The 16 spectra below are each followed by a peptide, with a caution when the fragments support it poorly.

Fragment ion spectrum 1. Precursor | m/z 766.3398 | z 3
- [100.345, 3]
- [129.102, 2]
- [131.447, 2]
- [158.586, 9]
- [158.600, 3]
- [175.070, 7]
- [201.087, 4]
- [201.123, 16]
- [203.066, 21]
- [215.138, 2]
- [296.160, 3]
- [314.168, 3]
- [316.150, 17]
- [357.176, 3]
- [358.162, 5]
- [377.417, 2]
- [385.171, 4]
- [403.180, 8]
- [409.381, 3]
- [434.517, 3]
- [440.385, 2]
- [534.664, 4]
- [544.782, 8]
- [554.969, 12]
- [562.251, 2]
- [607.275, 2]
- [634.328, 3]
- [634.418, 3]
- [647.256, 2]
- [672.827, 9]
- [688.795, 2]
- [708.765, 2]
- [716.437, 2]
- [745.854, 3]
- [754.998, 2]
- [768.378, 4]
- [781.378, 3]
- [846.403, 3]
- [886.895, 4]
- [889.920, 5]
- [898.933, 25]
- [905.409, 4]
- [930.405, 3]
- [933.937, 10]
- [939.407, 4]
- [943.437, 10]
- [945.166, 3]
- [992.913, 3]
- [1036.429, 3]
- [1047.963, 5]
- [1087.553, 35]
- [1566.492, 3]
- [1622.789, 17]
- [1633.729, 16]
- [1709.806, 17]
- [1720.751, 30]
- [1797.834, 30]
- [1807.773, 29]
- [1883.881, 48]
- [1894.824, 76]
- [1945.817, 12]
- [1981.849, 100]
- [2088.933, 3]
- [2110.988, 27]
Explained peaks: 688.795 [y12^2] | 1633.729 [y15 +GSL] | 1720.751 [y16 +S] | 1807.773 [y17 +S] | 1894.824 [y18 +S] | 1981.849 [y19 +S] | 1047.963 [y20^2 +L] | 203.066 [b2 +SD] | 316.150 [b3 +L] | 403.180 [b4 +S] | 768.378 [y15-98^2] | 1622.789 [y16-98] | 1709.806 [y17-98] | 898.933 [y18-98^2] | 939.407 [y18-17^2] | 1883.881 [y19-98] | 385.171 [b4-18] | 175.070 [a2] | 201.123 [int LS]
Possible identities:
1) SDLSSSSGSLSLSHGSSS(+79.97)LEHR, long shot, 20%
2) SDLSSSSGSLSLSHGS(+79.97)SSLEHR, long shot, 20%
3) SDLSSSSGSLSLSHGSS(+79.97)SLEHR, long shot, 20%
4) SDLSSSSGSLSLS(+79.97)HGSSSLEHR, long shot, 15%

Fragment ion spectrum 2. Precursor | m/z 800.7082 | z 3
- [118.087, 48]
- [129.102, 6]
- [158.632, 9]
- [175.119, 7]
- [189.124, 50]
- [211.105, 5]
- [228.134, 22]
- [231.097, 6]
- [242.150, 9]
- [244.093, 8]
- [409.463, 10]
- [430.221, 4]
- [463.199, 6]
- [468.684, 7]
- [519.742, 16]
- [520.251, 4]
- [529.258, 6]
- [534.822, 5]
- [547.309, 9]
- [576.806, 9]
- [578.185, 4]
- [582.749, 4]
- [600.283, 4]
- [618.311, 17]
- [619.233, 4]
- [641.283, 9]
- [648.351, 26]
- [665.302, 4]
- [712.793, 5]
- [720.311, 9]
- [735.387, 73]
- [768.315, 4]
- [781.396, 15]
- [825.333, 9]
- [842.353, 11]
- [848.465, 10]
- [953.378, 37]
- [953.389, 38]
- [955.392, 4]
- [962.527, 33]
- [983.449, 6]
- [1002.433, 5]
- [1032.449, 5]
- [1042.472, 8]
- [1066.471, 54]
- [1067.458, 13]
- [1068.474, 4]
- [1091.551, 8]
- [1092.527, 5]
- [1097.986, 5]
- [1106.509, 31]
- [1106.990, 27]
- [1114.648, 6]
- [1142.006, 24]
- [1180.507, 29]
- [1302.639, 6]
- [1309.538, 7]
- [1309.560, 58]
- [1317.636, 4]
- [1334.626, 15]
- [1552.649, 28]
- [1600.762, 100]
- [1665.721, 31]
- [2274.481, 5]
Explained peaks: 118.087 [y1 +V] | 189.124 [y2 +A] | 547.309 [y5 +KTE] | 648.351 [y6 +T] | 735.387 [y7 +S] | 848.465 [y8 +L] | 962.527 [y9 +N] | 1091.551 [y10 +E] | 1334.626 [y12 +NE] | 242.150 [b2 +IQ] | 665.302 [b6] | 825.333 [b7 +C(+57.02)] | 953.389 [b8 +Q] | 1066.471 [b9 +L] | 1180.507 [b10 +N] | 1309.560 [b11 +E] | 1552.649 [b13 +EN] | 1665.721 [b14 +L] | 1106.509 [b19^2] | 1142.006 [b20^2 +A] | 1317.636 [y12-17] | 1002.433 [y18-18^2] | 468.684 [b8-17^2] | 768.315 [b13-17^2] | 1097.986 [b19-17^2] | 228.134 [int LN] | 231.097 [int TE] | 244.093 [int NE]
Possible identities:
1) IQHN(+0.98)GNC(+57.02)QLNEENLSTKTEAV, likely, 75%
2) IQHNGN(+0.98)C(+57.02)QLNEENLSTKTEAV, long shot, 20%

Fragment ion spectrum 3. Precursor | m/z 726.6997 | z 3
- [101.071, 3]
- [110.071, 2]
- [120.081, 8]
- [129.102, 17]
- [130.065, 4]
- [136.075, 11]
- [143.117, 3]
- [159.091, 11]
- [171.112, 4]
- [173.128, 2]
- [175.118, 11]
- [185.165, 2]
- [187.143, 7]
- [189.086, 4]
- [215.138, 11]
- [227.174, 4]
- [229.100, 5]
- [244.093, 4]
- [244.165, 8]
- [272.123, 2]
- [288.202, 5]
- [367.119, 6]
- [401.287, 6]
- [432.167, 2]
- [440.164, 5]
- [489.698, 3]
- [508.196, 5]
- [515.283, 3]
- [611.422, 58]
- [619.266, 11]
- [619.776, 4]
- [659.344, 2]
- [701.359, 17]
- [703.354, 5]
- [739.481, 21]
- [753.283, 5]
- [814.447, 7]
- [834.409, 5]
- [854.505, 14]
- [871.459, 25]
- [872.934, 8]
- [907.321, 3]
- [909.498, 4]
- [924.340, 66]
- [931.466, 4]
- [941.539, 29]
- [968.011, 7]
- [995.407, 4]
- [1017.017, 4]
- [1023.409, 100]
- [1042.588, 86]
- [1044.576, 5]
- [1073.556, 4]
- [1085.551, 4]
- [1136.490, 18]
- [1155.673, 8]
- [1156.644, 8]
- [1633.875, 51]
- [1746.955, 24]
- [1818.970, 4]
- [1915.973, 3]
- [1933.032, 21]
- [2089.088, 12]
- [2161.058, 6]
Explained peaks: 175.118 [y1 +R] | 288.202 [y2 +L] | 401.287 [y3 +L] | 611.422 [y5 +PI] | 739.481 [y6 +Q] | 854.505 [y7 +D] | 941.539 [y8 +S] | 1042.588 [y9 +T] | 1155.673 [y10 +I] | 508.196 [b4] | 753.283 [b6 +MN] | 924.340 [b8 +GN] | 1023.409 [b9 +V] | 1136.490 [b10 +I] | 907.321 [b8-17] | 187.143 [int IT-28] | 189.086 [int TS] | 215.138 [int IT] | 227.174 [int IL] | 244.093 [int DQ] | 101.071 [immonium Q] | 110.071 [immonium H]
Possible identities:
1) C(+57.02)N(-17.03)LHMNGNVITSDQPILLR, toss-up, 60%
2) C(+57.02)NLHMN(-17.03)GNVITSDQPILLR, long shot, 10%

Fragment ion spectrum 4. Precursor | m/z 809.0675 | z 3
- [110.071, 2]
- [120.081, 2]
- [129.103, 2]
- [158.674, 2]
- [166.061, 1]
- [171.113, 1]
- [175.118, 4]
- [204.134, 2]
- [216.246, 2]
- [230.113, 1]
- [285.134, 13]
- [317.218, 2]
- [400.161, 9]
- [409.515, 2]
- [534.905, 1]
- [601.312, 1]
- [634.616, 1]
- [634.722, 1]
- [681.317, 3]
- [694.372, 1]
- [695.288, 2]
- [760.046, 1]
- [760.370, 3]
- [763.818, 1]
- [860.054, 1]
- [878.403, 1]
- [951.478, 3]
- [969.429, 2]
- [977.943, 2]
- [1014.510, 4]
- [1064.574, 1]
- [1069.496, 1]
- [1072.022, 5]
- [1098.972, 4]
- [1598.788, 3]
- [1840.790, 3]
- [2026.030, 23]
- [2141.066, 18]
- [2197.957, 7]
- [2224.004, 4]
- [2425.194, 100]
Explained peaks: 175.118 [y1 +R] | 951.478 [y8] | 1064.574 [y9 +L] | 601.312 [y10^2 +H] | 2026.030 [y18] | 2141.066 [y19 +D] | 760.046 [y20^3 +H] | 285.134 [b2 +FH] | 400.161 [b3 +D] | 681.317 [b12^2] | 2425.194 [parent] | 110.071 [immonium H] | 120.081 [immonium F]
Possible identities:
1) FHDPD(+57.02)SAVVAQHLTNTVFVDR, long shot, 20%
2) FHDPDSAVVAQH(+57.02)LTNTVFVDR, long shot, 15%

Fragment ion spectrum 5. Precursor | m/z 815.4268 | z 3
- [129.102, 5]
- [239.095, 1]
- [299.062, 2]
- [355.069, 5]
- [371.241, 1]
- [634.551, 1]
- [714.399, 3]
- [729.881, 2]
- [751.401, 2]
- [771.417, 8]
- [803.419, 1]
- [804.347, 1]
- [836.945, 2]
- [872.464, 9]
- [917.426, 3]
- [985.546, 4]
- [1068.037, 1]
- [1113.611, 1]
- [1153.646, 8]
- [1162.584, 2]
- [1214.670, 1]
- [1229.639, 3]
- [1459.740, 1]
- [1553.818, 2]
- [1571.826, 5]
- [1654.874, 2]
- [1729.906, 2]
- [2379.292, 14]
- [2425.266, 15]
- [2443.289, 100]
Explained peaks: 371.241 [y3 +PVR] | 714.399 [y6 +PVM(+15.99)] | 771.417 [y7 +G] | 872.464 [y8 +T] | 985.546 [y9 +L] | 1113.611 [y10 +Q] | 1214.670 [y11 +T] | 804.347 [b8] | 917.426 [b9 +L] | 1229.639 [b12 +KLA] | 729.881 [b14^2 +TQ] | 1571.826 [b15 +L] | 836.945 [b16^2 +T] | 1729.906 [b17 +G] | 1553.818 [b15-18] | 1654.874 [b16-18] | 2443.289 [parent]
Possible identities:
1) KGDSSAEELKLATQLTGPVM(+15.99)PVR isolated at M+1, very likely, 90%
Modifications: oxidation on M20
Molecular formula: C104H179N29O36S

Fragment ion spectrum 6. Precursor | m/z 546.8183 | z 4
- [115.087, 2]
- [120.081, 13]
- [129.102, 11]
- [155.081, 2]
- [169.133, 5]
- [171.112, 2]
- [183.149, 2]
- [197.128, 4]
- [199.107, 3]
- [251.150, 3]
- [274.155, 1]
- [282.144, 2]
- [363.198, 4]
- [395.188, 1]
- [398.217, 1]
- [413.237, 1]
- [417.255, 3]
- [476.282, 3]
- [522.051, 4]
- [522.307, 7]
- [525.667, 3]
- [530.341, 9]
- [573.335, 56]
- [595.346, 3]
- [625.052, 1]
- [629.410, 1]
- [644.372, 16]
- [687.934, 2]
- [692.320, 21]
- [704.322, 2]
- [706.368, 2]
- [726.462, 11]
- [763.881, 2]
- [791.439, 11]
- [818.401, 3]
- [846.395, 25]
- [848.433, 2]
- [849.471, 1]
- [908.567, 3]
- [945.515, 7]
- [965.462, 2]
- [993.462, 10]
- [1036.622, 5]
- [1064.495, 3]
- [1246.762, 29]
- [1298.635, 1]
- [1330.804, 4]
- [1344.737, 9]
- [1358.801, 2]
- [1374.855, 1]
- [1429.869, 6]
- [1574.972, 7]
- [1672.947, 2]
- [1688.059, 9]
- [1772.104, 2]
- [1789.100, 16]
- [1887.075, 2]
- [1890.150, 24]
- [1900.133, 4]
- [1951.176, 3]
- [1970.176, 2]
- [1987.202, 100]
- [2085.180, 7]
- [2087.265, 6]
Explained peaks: 417.255 [y3 +NRK] | 530.341 [y4 +L] | 629.410 [y5 +V] | 726.462 [y6 +P] | 1344.737 [y12] | 1672.947 [y15 +SIK] | 1887.075 [y17 +TL] | 2085.180 [y19 +PT] | 522.051 [y19^4] | 197.128 [b2 +VP] | 129.102 [y1-18] | 908.567 [y8-98] | 1036.622 [y10-98] | 1246.762 [y12-98] | 1374.855 [y13-98] | 687.934 [y13-98^2] | 1574.972 [y15-98] | 1688.059 [y16-98] | 1789.100 [y17-98] | 1890.150 [y18-98] | 1987.202 [y19-98] | 169.133 [a2] | 171.112 [int LG] | 199.107 [int PT] | 413.237 [int PTTL] | 522.307 [y19^4 M+1]
Possible identities:
1) VPTTLSIKPLGAIS(+79.97)PVLNRK, very likely, 95%
Modifications: phosphorylation on S14
Molecular formula: C96H171N26O29P
Precursor mass error: -0.1 ppm

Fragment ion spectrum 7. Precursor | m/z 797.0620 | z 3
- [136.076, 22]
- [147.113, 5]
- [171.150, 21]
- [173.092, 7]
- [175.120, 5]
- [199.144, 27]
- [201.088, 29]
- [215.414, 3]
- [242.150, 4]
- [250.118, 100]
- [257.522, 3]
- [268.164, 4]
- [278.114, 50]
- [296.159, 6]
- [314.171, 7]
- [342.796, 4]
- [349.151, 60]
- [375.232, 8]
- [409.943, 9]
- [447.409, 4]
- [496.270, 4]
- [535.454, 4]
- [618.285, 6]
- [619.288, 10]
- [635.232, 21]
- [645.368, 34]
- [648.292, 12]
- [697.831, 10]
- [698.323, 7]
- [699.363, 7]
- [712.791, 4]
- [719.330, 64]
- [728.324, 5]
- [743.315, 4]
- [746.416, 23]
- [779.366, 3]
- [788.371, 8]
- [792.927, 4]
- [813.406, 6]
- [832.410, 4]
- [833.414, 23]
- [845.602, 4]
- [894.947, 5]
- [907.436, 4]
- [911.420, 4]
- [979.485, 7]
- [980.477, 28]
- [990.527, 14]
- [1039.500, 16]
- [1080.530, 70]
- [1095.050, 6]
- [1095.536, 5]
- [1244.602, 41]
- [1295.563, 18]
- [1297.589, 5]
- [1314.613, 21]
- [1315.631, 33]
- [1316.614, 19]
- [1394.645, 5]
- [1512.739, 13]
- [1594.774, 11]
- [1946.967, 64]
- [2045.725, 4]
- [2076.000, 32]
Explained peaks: 175.120 [y1 +R] | 375.232 [y3 +SI] | 645.368 [y6 +GNV] | 746.416 [y7 +T] | 990.527 [y9 +PF] | 699.363 [y12^2 +KKC(+47.98)] | 1512.739 [y13 +D] | 813.406 [y14^2 +I] | 894.947 [y15^2 +Y] | 1946.967 [y17 +GT] | 2076.000 [y18 +E] | 1095.050 [y19^2 +I] | 201.088 [b2 +EA] | 314.171 [b3 +I] | 296.159 [b3-18] | 173.092 [a2] | 136.076 [immonium Y]
Possible identities:
1) EAIEGTYIDKKC(+47.98)PFTGNVSIR, very likely, 90%
Modifications: trioxidation on C12
Molecular formula: C103H165N27O36S
Precursor mass error: +0.4 ppm

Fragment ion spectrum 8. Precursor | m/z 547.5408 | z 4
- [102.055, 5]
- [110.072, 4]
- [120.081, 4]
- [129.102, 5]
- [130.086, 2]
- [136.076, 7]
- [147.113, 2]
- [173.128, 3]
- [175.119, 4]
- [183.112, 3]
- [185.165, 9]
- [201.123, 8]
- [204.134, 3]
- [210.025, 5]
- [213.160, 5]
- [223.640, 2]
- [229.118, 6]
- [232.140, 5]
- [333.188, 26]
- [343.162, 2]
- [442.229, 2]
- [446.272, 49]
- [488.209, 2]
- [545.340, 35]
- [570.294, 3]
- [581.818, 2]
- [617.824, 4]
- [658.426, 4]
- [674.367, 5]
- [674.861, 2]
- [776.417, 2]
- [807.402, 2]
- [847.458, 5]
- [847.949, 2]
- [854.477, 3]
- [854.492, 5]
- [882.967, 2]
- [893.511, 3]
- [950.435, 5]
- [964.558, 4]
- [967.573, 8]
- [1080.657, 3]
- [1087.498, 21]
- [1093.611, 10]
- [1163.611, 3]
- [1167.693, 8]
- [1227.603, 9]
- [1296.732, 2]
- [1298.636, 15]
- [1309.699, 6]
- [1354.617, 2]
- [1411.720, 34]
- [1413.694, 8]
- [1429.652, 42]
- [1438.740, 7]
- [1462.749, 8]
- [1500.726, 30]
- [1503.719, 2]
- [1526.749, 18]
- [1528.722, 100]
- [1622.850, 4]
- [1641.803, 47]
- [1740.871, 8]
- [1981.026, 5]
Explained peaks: 175.119 [y1 +R] | 232.140 [y2 +G] | 333.188 [y3 +T] | 446.272 [y4 +L] | 223.640 [y4^2] | 545.340 [y5 +V] | 658.426 [y6 +I] | 488.209 [b4] | 950.435 [b8] | 1087.498 [b9 +H] | 1429.652 [b13] | 1528.722 [b14 +V] | 1641.803 [b15 +I] | 1740.871 [b16 +V] | 1354.617 [b12-18] | 1500.726 [a14] | 185.165 [int VI-28] | 213.160 [int VI] | 343.162 [int PTSG] | 442.229 [int PTSGV] | 110.072 [immonium H] | 120.081 [immonium F]
Possible identities:
1) DRTDMFAIHPTSGVIVLTGR isolated at M+1, near certain, 99%
Modifications: none
Molecular formula: C95H156N28O29S

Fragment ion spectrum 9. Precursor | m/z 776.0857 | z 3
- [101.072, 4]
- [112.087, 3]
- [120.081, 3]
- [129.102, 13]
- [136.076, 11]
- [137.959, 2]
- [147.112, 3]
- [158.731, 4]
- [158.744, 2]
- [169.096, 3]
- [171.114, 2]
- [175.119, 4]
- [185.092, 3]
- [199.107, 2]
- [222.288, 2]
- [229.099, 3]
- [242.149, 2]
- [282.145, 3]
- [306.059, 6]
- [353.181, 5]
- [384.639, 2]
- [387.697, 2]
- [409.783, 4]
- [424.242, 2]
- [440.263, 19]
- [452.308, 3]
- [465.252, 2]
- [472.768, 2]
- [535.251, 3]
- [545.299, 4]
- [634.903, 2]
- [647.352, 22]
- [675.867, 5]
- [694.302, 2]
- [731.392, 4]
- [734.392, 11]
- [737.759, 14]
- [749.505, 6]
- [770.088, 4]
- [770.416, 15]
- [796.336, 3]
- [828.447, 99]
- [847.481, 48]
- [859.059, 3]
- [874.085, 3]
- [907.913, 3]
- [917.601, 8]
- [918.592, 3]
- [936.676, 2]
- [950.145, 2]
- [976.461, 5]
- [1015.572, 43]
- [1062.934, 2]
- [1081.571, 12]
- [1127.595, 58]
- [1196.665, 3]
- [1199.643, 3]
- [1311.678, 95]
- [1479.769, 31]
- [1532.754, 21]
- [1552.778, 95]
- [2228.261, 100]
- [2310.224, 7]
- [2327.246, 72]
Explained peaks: 175.119 [y1 +R] | 440.263 [y4 +PPA] | 731.392 [y7 +GPH] | 828.447 [y8 +P] | 465.252 [y9^2 +T] | 1127.595 [y11 +PT] | 1311.678 [y13 +PS] | 1479.769 [y15 +PA] | 734.392 [b6] | 847.481 [b7 +L] | 424.242 [b7^2] | 472.768 [b8^2 +P] | 1015.572 [b9 +A] | 1199.643 [b11 +PS] | 749.505 [b7-98] | 917.601 [b9-98] | 770.088 [parent-18^3] | 770.416 [parent-17^3] | 169.096 [int PA] | 171.114 [int PT-28] | 185.092 [int PS] | 199.107 [int PT] | 282.145 [int PSP] | 353.181 [int PAPS] | 112.087 [immonium R-17]
Possible identities:
1) RLS(+79.97)LLALPAPSPTTPGPHPPAR, likely, 70%

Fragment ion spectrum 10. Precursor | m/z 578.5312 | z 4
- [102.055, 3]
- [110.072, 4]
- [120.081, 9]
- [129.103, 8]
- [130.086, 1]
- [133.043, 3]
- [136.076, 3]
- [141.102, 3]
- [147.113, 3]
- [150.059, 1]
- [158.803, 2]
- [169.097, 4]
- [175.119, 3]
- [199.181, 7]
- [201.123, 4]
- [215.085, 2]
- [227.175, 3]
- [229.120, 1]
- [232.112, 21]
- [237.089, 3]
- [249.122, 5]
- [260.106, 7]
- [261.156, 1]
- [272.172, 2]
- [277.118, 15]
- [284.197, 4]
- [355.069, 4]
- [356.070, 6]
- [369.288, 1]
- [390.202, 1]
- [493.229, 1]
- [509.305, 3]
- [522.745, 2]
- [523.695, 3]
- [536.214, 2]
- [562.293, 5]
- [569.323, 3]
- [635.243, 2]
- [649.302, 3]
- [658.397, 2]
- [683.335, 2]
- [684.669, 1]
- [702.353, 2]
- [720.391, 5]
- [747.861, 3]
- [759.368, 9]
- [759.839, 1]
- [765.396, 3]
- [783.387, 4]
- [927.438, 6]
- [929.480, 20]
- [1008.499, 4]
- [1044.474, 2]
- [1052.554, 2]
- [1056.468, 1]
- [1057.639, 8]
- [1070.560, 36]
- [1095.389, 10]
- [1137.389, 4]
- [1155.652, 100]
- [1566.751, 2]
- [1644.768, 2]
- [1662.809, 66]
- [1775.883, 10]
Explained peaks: 147.113 [y1 +K] | 261.156 [y2 +N] | 1008.499 [y8] | 683.335 [y11^2 +NDK] | 747.861 [y12^2 +E] | 783.387 [y13^2 +A] | 1662.809 [y14 +P] | 1775.883 [y15 +L] | 684.669 [y17^3 +FE] | 260.106 [b2 +C(+57.02)V] | 536.214 [b4 +FE] | 649.302 [b5 +L] | 129.103 [y1-18] | 130.086 [y1-17] | 1644.768 [y14-18] | 133.043 [a1] | 232.112 [a2] | 390.202 [int FEL] | 102.055 [immonium E] | 110.072 [immonium H] | 120.081 [immonium F]
Possible identities:
1) C(+57.02)VFELPAENDKPH(+57.02)DVEINK, toss-up, 55%
2) C(+57.02)VFELPAENDKPHD(+57.02)VEINK, long shot, 15%

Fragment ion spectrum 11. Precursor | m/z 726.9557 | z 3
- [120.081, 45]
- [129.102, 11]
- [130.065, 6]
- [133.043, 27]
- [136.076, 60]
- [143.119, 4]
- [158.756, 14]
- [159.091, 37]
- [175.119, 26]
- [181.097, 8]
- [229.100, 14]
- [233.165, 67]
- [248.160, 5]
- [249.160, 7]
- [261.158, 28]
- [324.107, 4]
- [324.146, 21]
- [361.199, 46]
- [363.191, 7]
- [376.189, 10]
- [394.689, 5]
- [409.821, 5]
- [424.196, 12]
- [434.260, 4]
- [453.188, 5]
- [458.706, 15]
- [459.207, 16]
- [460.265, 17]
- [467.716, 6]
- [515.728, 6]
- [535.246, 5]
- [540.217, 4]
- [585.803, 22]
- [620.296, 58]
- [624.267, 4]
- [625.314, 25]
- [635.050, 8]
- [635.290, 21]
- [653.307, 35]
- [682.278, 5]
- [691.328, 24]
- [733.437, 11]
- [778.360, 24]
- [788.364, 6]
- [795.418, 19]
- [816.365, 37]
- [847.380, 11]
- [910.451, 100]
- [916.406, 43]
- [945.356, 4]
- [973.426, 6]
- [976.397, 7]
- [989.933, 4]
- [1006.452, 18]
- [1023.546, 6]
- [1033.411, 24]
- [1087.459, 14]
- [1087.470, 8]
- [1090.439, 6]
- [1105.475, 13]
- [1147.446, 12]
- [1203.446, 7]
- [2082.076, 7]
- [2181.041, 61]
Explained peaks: 175.119 [y1 +R] | 361.199 [y2 +W] | 460.265 [y3 +V] | 620.296 [y4 +C(+57.02)] | 691.328 [y5 +A] | 778.360 [y6 +S] | 945.356 [y7 +S(+79.97)] | 1203.446 [y11] | 324.146 [b2 +WH] | 453.188 [b3 +E] | 540.217 [b4 +S] | 653.307 [b5 +I] | 816.365 [b6 +Y] | 976.397 [b7 +C(+57.02)] | 1033.411 [b8 +G] | 1090.439 [b9 +G] | 1147.446 [b10 +G] | 847.380 [y7-98] | 424.196 [y7-98^2] | 467.716 [y8-98^2] | 1105.475 [y11-98] | 635.290 [b5-18] | 133.043 [immonium C(cam)] | 136.076 [immonium Y] | 159.091 [immonium W]
Possible identities:
1) WHESIYC(+57.02)GGGSS(+79.97)SAC(+57.02)VWR, very likely, 95%
Modifications: carbamidomethylation on C7, phosphorylation on S12 and carbamidomethylation on C15
Molecular formula: C90H128N27O31PS2
Precursor mass error: +0.2 ppm

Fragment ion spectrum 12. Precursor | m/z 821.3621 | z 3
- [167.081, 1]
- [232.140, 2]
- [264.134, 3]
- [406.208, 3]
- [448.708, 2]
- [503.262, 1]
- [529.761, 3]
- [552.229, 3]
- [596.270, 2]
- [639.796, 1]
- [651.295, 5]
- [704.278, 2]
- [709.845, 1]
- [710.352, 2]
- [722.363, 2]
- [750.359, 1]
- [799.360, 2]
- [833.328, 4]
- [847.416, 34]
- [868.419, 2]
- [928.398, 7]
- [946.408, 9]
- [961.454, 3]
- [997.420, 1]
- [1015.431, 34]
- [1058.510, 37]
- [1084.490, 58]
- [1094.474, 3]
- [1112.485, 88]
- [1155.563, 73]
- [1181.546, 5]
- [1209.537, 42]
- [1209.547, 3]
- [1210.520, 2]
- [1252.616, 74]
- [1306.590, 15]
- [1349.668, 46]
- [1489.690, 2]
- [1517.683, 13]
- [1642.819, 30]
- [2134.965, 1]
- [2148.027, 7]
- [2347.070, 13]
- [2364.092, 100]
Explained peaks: 750.359 [y6] | 847.416 [y7 +P] | 961.454 [y8 +N] | 1058.510 [y9 +P] | 1084.490 [y19^2]
Possible identities:
1) YMSC(+57.02)GENHGVRP(+15.99)PNPEQYLTP, long shot, 35%
2) YMSC(+57.02)GENHGVRPP(+15.99)NPEQYLTP, long shot, 20%
3) YM(+15.99)SC(+57.02)GENHGVRPPNPEQYLTP, long shot, 15%

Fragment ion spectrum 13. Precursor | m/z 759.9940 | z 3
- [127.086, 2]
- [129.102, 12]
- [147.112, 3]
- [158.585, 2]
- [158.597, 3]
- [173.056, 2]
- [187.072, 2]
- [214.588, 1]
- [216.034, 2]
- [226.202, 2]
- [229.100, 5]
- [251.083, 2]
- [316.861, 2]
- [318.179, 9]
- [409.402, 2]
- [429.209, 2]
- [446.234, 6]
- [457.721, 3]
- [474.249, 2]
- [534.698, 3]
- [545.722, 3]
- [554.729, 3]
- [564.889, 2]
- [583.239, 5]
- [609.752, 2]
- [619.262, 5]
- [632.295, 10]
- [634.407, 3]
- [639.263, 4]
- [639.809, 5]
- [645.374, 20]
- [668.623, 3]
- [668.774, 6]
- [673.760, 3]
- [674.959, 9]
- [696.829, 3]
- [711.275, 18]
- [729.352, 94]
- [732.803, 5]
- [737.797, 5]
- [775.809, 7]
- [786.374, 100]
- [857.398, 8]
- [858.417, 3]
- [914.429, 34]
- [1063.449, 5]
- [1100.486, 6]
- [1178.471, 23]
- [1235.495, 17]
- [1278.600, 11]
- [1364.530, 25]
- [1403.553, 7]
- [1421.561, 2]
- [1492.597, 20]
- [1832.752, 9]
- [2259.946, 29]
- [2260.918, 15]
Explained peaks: 147.112 [y1 +K] | 318.179 [y4 +GGG] | 446.234 [y5 +Q] | 632.295 [y7 +GE] | 729.352 [y8 +P] | 786.374 [y9 +G] | 857.398 [y10 +A] | 429.209 [y10^2] | 914.429 [y11 +G] | 457.721 [y11^2] | 1100.486 [y13 +GE] | 1063.449 [b9] | 1178.471 [b10 +D] | 1235.495 [b11 +G] | 1364.530 [b12 +E] | 1421.561 [b13 +G] | 711.275 [b13^2] | 1492.597 [b14 +A] | 1832.752 [b18] | 129.102 [y1-18] | 673.760 [b12-18^2] | 1403.553 [b13-18] | 737.797 [b14-18^2] | 229.100 [a2] | 173.056 [int DG] | 187.072 [int GE]
Possible identities:
1) C(+39.99)LPGHKEEEDGEGAGPGEQGGGK, likely, 65%

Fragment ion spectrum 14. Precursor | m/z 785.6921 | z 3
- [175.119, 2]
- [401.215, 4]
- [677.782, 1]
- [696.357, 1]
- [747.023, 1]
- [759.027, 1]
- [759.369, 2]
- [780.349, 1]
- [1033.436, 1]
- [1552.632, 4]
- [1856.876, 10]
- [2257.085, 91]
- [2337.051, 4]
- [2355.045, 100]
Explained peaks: 175.119 [y1 +R] | 401.215 [y3 +PE] | 1856.876 [b18-98]
Possible identities:
1) GYAAGAQPRPSANRENFS(+79.97)PER, toss-up, 45%
2) GYAAGAQPRPS(+79.97)ANRENFSPER, long shot, 10%

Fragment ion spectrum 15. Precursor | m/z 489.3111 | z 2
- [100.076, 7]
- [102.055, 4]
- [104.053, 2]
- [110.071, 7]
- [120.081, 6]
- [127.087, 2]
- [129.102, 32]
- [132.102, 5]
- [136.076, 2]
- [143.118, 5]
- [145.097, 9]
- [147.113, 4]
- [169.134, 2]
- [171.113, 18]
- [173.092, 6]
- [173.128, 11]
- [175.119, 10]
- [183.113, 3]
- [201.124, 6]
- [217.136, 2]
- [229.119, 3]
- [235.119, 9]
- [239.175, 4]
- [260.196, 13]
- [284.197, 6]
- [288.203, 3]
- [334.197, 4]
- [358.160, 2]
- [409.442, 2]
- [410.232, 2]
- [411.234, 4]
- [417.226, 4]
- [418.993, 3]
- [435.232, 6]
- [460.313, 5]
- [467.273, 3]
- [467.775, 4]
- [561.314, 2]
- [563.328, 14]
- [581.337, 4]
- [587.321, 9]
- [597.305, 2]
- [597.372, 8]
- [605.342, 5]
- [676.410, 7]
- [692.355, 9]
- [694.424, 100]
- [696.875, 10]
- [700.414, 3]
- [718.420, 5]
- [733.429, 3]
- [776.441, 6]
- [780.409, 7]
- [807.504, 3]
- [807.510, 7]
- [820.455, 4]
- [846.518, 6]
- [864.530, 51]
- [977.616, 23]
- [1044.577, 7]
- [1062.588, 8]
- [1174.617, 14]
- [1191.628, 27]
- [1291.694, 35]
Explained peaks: 132.102 [y1 +L] | 260.196 [y2 +K] | 460.313 [y4 +SI] | 597.372 [y5 +H] | 694.424 [y6 +P] | 807.510 [y7 +L] | 864.530 [y8 +G] | 171.113 [b2 +IG] | 284.197 [b3 +L] | 605.342 [b6 +PHS] | 718.420 [b7 +I] | 846.518 [b8 +K] | 676.410 [y6-18] | 700.414 [b7-18] | 143.118 [a2] | 977.616 [parent] | 173.128 [int SI-28] | 183.113 [int SI-18] | 201.124 [int SI] | 235.119 [int PH] | 435.232 [int LPHS] | 563.328 [int PHSIK] | 110.071 [immonium H]
Possible identities:
1) IGLPHSIKL, near certain, 99%
Modifications: none
Molecular formula: C46H80N12O11
Precursor mass error: +0.7 ppm

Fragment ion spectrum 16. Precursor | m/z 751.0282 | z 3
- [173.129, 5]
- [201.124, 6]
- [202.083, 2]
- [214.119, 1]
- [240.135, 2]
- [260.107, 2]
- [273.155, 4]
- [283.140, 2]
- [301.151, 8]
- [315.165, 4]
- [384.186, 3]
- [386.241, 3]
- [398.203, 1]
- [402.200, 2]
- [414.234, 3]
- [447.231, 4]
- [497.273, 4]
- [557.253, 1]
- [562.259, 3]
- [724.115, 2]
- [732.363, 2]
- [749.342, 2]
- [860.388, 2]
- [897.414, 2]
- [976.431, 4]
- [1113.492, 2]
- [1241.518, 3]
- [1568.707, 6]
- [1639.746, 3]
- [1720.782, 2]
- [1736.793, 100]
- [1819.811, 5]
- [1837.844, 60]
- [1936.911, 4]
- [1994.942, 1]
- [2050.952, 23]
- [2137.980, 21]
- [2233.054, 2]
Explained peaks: no ion series assigned
Possible identities: none found

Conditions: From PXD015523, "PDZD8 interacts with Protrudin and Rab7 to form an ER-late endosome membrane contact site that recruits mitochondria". Organism: Homo sapiens. Digest: trypsin. MS used: Q Exactive Plus. Multiply charged fragments may be listed at their singly charged m/z, since the data were charge-deconvoluted.